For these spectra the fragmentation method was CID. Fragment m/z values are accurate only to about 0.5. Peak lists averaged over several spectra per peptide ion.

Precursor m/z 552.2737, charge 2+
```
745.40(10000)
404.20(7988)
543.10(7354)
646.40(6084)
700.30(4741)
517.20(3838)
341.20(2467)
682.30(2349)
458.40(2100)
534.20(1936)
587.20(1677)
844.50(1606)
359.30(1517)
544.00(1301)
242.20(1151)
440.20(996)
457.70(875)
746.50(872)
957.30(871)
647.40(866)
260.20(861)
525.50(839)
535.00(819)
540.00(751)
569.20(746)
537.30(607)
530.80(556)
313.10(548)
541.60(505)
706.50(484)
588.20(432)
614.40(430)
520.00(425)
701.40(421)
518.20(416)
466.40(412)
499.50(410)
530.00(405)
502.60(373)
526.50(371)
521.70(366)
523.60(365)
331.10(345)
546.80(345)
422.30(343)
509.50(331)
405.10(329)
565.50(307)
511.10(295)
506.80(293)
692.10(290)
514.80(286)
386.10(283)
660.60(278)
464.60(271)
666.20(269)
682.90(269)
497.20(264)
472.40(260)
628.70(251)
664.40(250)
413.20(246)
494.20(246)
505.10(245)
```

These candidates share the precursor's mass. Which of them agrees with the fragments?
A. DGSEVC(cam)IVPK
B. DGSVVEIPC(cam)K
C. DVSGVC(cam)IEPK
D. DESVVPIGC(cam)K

B: DGSVVEIPC(cam)K. Ion types: b and y; matched: 5 for A, 13 for B, 5 for C and 2 for D.

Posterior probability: 99%
Peak labels: 242.20 = b3-H2O; 260.20 = b3; 331.10 = a4; 341.20 = b4-H2O; 359.30 = b4; 386.10 = y3-H2O; 404.20 = y3; 405.10 = y3 M+1; 440.20 = b5-H2O; 458.40 = b5; 517.20 = y4; 518.20 = y4 M+1; 543.10 = precursor-H2O²⁺; 569.20 = b6-H2O; 587.20 = b6; 588.20 = b6 M+1; 646.40 = y5; 647.40 = y5 M+1; 682.30 = b7-H2O; 700.30 = b7; 701.40 = b7 M+1; 745.40 = y6; 746.50 = y6 M+1; 844.50 = y7; 957.30 = b9